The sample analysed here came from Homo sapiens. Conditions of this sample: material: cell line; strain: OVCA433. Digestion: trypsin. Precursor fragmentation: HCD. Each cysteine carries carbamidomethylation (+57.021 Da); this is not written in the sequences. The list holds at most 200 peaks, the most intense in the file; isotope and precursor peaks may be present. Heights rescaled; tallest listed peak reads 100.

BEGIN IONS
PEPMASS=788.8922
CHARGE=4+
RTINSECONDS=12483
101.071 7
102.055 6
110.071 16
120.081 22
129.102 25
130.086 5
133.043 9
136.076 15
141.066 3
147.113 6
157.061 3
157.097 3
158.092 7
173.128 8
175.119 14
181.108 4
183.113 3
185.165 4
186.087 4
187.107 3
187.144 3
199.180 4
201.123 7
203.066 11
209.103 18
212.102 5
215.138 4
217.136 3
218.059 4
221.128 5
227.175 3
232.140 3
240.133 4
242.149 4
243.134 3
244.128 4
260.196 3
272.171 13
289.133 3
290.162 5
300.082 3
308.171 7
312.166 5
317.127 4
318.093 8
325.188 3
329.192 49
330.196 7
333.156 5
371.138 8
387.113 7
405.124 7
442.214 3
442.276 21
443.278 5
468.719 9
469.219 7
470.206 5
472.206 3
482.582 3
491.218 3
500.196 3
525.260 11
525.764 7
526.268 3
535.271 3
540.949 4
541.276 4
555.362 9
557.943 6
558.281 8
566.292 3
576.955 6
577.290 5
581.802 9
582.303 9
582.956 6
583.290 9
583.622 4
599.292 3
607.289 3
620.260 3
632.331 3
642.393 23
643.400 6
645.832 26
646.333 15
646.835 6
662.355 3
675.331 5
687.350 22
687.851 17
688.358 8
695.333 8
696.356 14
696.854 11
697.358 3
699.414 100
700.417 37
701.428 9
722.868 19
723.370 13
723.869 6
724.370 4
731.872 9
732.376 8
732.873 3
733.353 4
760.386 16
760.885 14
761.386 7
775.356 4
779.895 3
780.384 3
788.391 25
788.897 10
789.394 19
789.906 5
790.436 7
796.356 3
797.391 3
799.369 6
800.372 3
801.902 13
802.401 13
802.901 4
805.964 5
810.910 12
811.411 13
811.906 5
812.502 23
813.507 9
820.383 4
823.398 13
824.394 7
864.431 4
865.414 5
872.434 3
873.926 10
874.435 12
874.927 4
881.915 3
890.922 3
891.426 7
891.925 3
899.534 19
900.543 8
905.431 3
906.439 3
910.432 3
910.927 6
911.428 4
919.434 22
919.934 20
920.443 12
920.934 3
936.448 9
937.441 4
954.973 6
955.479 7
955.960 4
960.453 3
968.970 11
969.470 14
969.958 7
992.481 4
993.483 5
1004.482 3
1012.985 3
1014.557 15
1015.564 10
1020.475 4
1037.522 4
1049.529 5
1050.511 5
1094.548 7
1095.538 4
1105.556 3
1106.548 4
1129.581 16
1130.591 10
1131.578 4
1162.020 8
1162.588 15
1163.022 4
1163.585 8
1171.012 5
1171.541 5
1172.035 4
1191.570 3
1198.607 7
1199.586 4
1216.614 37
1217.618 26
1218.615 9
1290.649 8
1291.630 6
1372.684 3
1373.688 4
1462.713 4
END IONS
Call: HAVYQAEHLLQTAGTCGVSDDSLGSLLGPR
Match confidence: 99%
Mods: only the fixed ones | Elemental formula: C134H214N40O46S | Monoisotopic mass: 3151.5357 Da | Precursor mass error: +1.3 ppm | Cleavages seen: 26 of 29 | Taxon: Homo sapiens | Order taken from the database: H1-A2, Y4-Q5, A6-E7
Annotation: 699.414 is y7, 329.192 is y3, 700.417 is y7 isotope, 1216.614 is y12, 645.832 is b11++, 1217.618 is y12 isotope, 129.102 is internal-GV-CO, 812.502 is y8, 642.393 is y6, 919.434 is b17++, 687.350 is b12-H2O++, 442.276 is y4, 919.934 is b17++ isotope, 722.868 is b13-H2O++, 899.534 is y9, 209.103 is b2, 687.851 is b12-H2O++ isotope, 760.386 is b14++, 1129.581 is y11, 110.071 is imm(H), 136.076 is imm(Y), 1014.557 is y10, 646.333 is b11++ isotope, 1162.588 is b10, 175.119 is y1, 760.885 is b14++ isotope, 969.470 is b18++ isotope, 696.356 is b12++, 801.902 is b15-H2O++, 802.401 is b15-H2O++ isotope, 723.370 is b13-H2O++ isotope, 811.411 is b15++ isotope, 272.171 is y2, 920.443 is b17++ 2nd isotope, 810.910 is b15++, 696.854 is b12++ isotope, 525.260 is b9++, 203.066 is internal-SD, 968.970 is b18++, 1130.591 is y11 isotope, 1015.564 is y10 isotope, 468.719 is b8++, 581.802 is b10++, 731.872 is b13++, 813.507 is y8 isotope, 1218.615 is y12 2nd isotope, 582.303 is b10++ isotope, 555.362 is y5, 133.043 is imm(C(cam)), 732.376 is b13++ isotope, 318.093 is internal-SDD, 1162.020 is b22-H2O++, 1290.649 is b11, 900.543 is y9 isotope, 688.358 is b12-H2O++ 2nd isotope, 1163.585 is b10 isotope, 173.128 is internal-SL-CO, 761.386 is b14++ 2nd isotope, 891.426 is b16++ isotope, 1198.607 is y12-H2O, 405.124 is internal-SDDS, 201.123 is internal-SL, 525.764 is b9++ isotope, 330.196 is y3 isotope, 101.071 is imm(Q), 308.171 is b3, 469.219 is b8++ isotope, 158.092 is y1-NH3, 799.369 is b7, 723.869 is b13-H2O++ 2nd isotope, 910.927 is b17-NH3++, 643.400 is y6 isotope, 646.835 is b11++ 2nd isotope, 102.055 is imm(E), 312.166 is y3-NH3, 290.162 is b3-H2O, 993.483 is b29+++, 443.278 is y4 isotope, 675.331 is b19+++, 811.906 is b15++ 2nd isotope, 911.428 is b17-NH3++ isotope, 802.901 is b15-H2O++ 2nd isotope, 1373.688 is b12-H2O, 244.128 is internal-GVS, 1199.586 is y12-NH3, 317.127 is internal-CGV, 242.149 is internal-LQ, 724.370 is b13-H2O++ 3rd isotope, 218.059 is internal-CG, 199.180 is internal-LL-CO, 181.108 is a2, 890.922 is b16++, 800.372 is b7 isotope, 599.292 is b5, 910.432 is b17-H2O++, 526.268 is b9++ 2nd isotope, 891.925 is b16++ 2nd isotope, 732.873 is b13++ 2nd isotope, 881.915 is b16-H2O++, 697.358 is b12++ 2nd isotope, 960.453 is b18-NH3++, 157.097 is internal-GV, 183.113 is internal-SL-H2O, 227.175 is internal-LL, 187.107 is internal-VS, 300.082 is internal-SDD-H2O